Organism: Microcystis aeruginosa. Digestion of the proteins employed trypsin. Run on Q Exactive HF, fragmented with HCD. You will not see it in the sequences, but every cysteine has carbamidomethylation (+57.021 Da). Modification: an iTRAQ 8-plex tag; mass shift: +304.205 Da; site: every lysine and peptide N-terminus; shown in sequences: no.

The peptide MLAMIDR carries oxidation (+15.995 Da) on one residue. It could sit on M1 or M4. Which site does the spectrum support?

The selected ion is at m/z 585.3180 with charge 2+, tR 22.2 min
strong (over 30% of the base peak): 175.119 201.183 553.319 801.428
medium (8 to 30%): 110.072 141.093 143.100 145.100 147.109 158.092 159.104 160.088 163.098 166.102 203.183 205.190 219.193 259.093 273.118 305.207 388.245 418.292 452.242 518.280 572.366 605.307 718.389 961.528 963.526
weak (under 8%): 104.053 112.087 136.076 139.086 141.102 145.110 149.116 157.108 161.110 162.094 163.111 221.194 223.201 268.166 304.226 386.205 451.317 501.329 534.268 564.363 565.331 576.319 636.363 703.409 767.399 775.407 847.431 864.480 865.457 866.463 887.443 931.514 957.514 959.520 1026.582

M1, not M4, is consistent with b1 at 452.242, y5 at 605.307 and y6 at 718.389. The modification is located at M1, i.e. M[Oxidation]LAMIDR.

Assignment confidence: near certain
Peak assignments:
104.053 → Imm-M
112.087 → Imm-R-NH3
157.108 → y1-H2O
158.092 → y1-NH3
175.119 → y1
273.118 → y2-NH3
386.205 → y3-NH3
452.242 → b1
501.329 → b2-CH4SO
534.268 → y4
553.319 → precursor-CH4SO++
565.331 → b2
572.366 → b3-CH4SO
576.319 → precursor-H2O++
605.307 → y5
636.363 → b3
703.409 → b4-CH4SO
718.389 → y6
767.399 → b4
931.514 → b6-CH4SO